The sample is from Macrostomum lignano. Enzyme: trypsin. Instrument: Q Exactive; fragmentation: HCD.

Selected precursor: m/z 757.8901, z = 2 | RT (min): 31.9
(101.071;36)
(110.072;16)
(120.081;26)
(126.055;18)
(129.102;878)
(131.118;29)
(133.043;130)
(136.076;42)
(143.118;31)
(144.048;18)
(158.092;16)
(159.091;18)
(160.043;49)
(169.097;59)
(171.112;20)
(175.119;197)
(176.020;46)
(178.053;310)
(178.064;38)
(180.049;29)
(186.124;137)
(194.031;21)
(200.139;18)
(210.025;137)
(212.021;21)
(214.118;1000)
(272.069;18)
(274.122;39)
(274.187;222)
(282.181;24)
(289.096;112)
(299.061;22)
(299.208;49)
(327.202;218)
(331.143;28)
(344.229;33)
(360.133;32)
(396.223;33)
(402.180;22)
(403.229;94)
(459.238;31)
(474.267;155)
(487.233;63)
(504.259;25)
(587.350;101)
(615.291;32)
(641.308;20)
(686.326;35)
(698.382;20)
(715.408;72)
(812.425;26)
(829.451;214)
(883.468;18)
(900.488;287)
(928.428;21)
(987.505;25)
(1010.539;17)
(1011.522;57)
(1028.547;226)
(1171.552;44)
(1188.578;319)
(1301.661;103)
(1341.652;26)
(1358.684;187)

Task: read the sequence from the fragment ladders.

Precursor at m/z 757.8901 and 2+, hence neutral mass 1513.766 Da.

Starting from water plus a proton (19.018), the y series reads from the C-terminus:
y1 175.119: +156.101 = R
y2 274.187: +99.068 = V
y3 403.229: +129.042 = E
y4 474.267: +71.038 = A
y5 587.350: +113.083 = L/I
y6 715.408: +128.058 = Q
y7 829.451: +114.043 = N
y8 900.488: +71.037 = A
y9 1028.547: +128.059 = Q
y10 1188.578: +160.031 = C(+57.02)
y11 1301.661: +113.083 = L/I
y12 1358.684: +57.023 = G
Mass difference, last y ion to MH+: 156.09 = V with the terminal +57.02

b-ion ladder, read starting at the N-terminus, from a single proton (1.007):
b2 214.118: +213.111 = possibly G + R, or N + V (order not shown)
b3 327.202: +113.084 = L/I
b4 487.233: +160.031 = C(+57.02)
b5 615.291: +128.058 = Q
b6 686.326: +71.035 = A
b8 928.428: +242.102 = possibly N + Q (order not shown)

The peptide assignment is (cam)-VGLC(cam)QANQLAEVR, for which the calculated mass is 1513.767 Da. Telling L from I takes more than these masses.

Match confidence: very likely
Annotation:
| m/z | ion |
|---|---|
| 101.071 | Imm-Q |
| 129.102 | a1 |
| 133.043 | Imm-C(cam) |
| 143.118 | internal-GL-CO |
| 158.092 | y1-NH3 |
| 171.112 | internal-GL |
| 175.119 | y1 |
| 186.124 | a2 |
| 214.118 | b2 |
| 274.122 | internal-LC(cam) |
| 274.187 | y2 |
| 289.096 | internal-C(cam)Q |
| 299.208 | a3 |
| 327.202 | b3 |
| 331.143 | internal-GLC(cam) |
| 360.133 | internal-C(cam)QA |
| 402.180 | internal-LC(cam)Q |
| 403.229 | y3 |
| 459.238 | a4 |
| 474.267 | y4 |
| 487.233 | b4 |
| 587.350 | y5 |
| 615.291 | b5 |
| 686.326 | b6 |
| 698.382 | y6-NH3 |
| 715.408 | y6 |
| 812.425 | y7-NH3 |
| 829.451 | y7 |
| 883.468 | y8-NH3 |
| 900.488 | y8 |
| 928.428 | b8 |
| 1010.539 | y9-H2O |
| 1011.522 | y9-NH3 |
| 1028.547 | y9 |
| 1171.552 | y10-NH3 |
| 1188.578 | y10 |
| 1301.661 | y11 |
| 1341.652 | y12-NH3 |
| 1358.684 | y12 |